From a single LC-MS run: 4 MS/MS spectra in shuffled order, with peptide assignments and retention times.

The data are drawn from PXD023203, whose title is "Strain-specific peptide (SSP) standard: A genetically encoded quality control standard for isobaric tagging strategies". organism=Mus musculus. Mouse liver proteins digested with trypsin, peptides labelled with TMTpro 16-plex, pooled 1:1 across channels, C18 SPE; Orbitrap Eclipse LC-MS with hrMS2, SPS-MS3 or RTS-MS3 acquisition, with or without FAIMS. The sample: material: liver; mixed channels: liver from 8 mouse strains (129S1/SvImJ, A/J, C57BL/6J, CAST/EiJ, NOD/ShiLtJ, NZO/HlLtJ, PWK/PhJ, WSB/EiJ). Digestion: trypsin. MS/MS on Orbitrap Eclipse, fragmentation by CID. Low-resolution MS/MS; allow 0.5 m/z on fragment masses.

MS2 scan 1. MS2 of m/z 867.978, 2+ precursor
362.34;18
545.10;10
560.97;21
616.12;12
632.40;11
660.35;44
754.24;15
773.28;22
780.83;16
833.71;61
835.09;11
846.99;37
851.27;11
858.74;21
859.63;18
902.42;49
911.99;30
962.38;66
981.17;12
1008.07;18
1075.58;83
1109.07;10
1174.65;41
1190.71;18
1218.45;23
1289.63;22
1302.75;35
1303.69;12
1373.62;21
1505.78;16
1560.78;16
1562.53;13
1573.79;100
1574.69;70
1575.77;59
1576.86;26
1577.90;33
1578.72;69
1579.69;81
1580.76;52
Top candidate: [+304.2071]-GAQVIENCAVTGIR
Confidence in the match: 99%
Peak labels: 545.10 = y(5), 616.12 = y(6), 833.71 = y(8), 962.38 = y(9), 1075.58 = y(10), 1174.65 = y(11), 1302.75 = y(12), 362.34 = b(1), 660.35 = b(4), 773.28 = b(5), 902.42 = b(6), 1190.71 = b(9), 1289.63 = b(10), 1560.78 = b(13), 632.40 = a(4), 1373.62 = y(13) or b(11)-17, 858.74 = prec-18(2+), 1303.69 = y(12) iso1
Recorded at 80.5 min

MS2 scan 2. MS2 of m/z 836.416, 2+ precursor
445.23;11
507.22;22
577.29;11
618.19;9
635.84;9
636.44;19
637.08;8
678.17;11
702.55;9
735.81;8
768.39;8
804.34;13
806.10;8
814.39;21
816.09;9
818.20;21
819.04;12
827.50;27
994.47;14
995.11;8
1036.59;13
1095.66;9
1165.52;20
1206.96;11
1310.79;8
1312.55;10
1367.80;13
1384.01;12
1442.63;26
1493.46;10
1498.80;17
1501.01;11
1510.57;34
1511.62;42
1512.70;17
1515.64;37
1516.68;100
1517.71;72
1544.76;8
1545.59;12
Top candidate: [+304.2071]-GSQTGTAEEFANR
Confidence in the match: 99%
Peak labels: 507.22 = y(4), 636.44 = y(5), 994.47 = y(9), 1095.66 = y(10), 1310.79 = y(12), 577.29 = b(3), 678.17 = b(4), 1036.59 = b(8), 1165.52 = b(9), 1312.55 = b(10), 827.50 = prec-18(2+)
Recorded at 17.6 min

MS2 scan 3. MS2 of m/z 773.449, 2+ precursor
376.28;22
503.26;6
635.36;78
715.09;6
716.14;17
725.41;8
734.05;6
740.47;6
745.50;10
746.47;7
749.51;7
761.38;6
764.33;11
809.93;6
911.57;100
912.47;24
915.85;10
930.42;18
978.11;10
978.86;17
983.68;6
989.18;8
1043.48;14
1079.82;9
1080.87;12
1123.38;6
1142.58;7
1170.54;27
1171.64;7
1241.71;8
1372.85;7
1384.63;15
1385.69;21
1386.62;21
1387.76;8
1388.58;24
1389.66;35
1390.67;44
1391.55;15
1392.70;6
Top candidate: [+304.2071]-AGSDPVVIVSAAR
Confidence in the match: 99%
Peak labels: 503.26 = y(5), 911.57 = y(9), 1170.54 = y(12), 376.28 = b(1), 635.36 = b(4), 930.42 = b(7), 1043.48 = b(8), 1142.58 = b(9), 764.33 = prec-18(2+), 1171.64 = y(12) iso1
Recorded at 64.8 min

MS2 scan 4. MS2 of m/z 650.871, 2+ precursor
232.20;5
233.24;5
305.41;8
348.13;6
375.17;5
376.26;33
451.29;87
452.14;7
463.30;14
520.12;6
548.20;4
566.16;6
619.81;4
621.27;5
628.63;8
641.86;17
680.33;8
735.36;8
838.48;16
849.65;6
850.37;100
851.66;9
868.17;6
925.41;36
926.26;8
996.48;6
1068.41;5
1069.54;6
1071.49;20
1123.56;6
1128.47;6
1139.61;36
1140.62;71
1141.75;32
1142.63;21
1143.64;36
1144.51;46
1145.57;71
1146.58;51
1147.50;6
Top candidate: [+304.2071]-ASGTNDK[+304.2071]
Confidence in the match: 99%
Peak labels: 451.29 = y(1), 680.33 = y(3), 838.48 = y(5), 925.41 = y(6), 376.26 = b(1), 463.30 = b(2), 621.27 = b(4), 735.36 = b(5), 850.37 = b(6), 348.13 = a(1), 641.86 = prec-18(2+), 452.14 = y(1) iso1, 926.26 = y(6) iso1
Recorded at 8.4 min